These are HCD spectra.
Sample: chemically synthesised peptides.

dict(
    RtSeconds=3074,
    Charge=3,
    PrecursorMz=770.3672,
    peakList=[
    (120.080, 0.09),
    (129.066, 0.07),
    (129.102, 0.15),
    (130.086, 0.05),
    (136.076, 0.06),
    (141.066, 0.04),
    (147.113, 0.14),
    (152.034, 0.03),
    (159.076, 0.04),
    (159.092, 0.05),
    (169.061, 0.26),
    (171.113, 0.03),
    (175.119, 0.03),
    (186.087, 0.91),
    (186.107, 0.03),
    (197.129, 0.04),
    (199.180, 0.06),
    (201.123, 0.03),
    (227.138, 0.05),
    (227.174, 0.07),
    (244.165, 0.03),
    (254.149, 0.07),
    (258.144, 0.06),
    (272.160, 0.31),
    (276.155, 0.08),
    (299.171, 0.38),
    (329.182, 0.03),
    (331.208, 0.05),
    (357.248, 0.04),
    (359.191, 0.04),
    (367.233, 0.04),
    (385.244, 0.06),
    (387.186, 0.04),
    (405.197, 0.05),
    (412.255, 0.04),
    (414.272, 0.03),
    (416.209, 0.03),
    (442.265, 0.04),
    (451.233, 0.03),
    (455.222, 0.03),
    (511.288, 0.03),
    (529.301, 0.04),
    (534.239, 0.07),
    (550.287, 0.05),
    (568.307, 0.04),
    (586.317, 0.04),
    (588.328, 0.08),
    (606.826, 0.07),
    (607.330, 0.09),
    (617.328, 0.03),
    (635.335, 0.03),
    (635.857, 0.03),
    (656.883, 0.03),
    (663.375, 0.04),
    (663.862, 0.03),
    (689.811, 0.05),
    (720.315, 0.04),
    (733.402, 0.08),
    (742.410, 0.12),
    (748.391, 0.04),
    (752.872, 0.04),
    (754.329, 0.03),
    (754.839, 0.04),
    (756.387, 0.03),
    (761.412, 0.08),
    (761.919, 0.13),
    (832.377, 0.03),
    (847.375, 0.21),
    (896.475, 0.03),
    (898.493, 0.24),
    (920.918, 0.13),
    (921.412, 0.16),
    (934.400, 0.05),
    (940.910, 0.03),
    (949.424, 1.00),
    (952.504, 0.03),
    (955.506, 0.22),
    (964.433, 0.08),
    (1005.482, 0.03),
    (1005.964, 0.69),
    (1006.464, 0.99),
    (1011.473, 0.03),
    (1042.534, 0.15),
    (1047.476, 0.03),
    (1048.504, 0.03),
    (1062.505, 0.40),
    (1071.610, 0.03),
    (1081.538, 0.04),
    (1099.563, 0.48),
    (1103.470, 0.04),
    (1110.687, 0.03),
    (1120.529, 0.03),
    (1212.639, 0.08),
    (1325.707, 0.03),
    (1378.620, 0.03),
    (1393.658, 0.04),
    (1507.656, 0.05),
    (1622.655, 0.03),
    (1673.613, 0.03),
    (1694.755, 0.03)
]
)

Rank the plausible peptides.
GQILGFWEEERPFWEEEK (99%)

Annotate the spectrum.
y14^2+ (949.424); y15^2+ isotope (1006.464); b2 (186.087); y15^2+ (1005.964); y16^2+ (1062.505); b3 (299.171); b2-NH3 (169.061); y12^2+ (847.375); y13^2+ isotope (921.412); y1-H2O (129.102); y1 (147.113); y13^2+ (920.918); immonium F (120.080); y2 (276.155); y7 (964.433); int. IL (227.174); y4 (534.239); y2-H2O (258.144); int. IL-CO (199.180); immonium W (159.092); y3 (405.197); y11 (1507.656); y10^2+ (689.811); y1-NH3 (130.086); y5 (720.315); y3-H2O (387.186); b4 (412.255); y11^2+ (754.329); y8 (1120.529); int. LG (171.113); y10 (1378.620); y14-NH3^2+ (940.910)

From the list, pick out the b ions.
b2, b3 and b4.

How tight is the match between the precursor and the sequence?
Theoretical m/z = 770.3673, thus error = -0.1 ppm.

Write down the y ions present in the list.
y1, y2, y3, y4, y5, y7, y8, y10, y11, y12, y13, y14, y15 and y16.